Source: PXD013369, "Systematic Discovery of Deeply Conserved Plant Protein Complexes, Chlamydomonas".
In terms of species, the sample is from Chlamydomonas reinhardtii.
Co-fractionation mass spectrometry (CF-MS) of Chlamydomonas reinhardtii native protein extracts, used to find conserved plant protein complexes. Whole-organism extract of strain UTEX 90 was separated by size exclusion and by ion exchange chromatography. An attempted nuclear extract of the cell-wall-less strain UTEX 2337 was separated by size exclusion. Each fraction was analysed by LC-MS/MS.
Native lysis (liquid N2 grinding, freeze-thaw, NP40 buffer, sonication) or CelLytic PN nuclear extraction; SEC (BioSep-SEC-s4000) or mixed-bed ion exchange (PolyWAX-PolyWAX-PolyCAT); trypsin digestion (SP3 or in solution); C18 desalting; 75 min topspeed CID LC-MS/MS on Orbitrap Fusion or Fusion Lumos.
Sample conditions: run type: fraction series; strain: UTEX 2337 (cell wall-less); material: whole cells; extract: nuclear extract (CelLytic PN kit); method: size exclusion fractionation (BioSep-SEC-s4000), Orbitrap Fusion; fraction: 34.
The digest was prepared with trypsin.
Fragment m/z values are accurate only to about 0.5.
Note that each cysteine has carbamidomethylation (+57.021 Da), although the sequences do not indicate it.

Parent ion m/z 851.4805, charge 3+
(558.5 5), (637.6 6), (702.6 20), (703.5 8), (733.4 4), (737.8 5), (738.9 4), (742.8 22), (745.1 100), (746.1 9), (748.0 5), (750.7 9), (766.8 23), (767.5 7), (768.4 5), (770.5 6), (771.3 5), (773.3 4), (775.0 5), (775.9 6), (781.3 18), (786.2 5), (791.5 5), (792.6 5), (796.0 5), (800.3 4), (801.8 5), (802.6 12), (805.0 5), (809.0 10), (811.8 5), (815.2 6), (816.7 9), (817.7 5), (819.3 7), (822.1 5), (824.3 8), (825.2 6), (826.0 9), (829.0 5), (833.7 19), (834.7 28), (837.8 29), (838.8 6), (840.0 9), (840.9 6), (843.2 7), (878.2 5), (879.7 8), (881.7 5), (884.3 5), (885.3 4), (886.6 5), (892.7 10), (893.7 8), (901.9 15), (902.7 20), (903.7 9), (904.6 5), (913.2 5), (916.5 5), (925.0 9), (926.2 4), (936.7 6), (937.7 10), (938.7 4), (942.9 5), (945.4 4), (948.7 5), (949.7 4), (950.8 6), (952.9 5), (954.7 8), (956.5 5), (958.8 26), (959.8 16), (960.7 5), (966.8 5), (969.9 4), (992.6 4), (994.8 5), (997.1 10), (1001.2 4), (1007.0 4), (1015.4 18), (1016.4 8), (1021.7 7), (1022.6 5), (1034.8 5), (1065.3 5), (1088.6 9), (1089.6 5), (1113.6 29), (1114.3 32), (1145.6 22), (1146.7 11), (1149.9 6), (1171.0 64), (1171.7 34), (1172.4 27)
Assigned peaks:
702.6  y(13)^2+
750.7  b(7)
766.8  y(14)^2+
809.0  b(15)^2+
837.8  y(16)^2+
901.9  y(17)^2+
958.8  y(18)^2+
1015.4  y(19)^2+
1021.7  b(10)
1022.6  b(10) M+1
1113.6  y(21)^2+
1171.0  y(22)^2+
Best hit: LVDPVLLEAAKPQELSNALYALGK
How sure: 0.98
Other possibilities: none in contention
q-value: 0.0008
Precursor neutral mass: 2551.420 Da
Residues whose order the peaks leave open: L1-V2, P4-V5, P12-L15, S16-K24